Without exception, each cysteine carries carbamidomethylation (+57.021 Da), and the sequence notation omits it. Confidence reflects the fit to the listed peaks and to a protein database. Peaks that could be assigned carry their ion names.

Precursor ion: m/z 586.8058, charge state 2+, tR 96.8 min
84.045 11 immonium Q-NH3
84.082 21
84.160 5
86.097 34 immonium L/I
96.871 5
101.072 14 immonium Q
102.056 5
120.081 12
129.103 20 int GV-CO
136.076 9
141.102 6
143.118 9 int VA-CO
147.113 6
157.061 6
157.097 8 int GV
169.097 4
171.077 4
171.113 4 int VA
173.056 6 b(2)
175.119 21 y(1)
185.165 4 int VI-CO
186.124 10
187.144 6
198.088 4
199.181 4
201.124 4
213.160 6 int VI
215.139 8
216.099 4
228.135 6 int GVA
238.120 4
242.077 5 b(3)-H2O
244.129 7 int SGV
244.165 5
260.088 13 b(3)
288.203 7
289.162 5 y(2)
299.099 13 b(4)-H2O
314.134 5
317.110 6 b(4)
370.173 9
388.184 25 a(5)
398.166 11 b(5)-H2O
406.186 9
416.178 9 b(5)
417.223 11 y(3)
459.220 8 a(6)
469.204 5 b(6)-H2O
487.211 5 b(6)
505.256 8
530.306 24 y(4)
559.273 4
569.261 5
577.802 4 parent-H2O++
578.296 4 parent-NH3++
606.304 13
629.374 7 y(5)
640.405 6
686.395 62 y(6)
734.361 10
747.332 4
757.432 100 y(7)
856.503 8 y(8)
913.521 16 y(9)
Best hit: GN[+0.9840]SGVAGVIQNR (high)
Modifications: deamidation on N2; Formula: C47H81N17O18; Precursor error: +2.1 ppm; Backbone bonds with an ion: 10 of 11; Precursor neutral mass: 1171.597 Da

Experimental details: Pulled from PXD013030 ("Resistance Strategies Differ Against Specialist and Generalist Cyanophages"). Conditions of this sample: organism: Synechococcus; treatment: cyanophage infection. The peptides come from proteins digested with trypsin. Acquisition details: instrument Q Exactive, fragmentation HCD.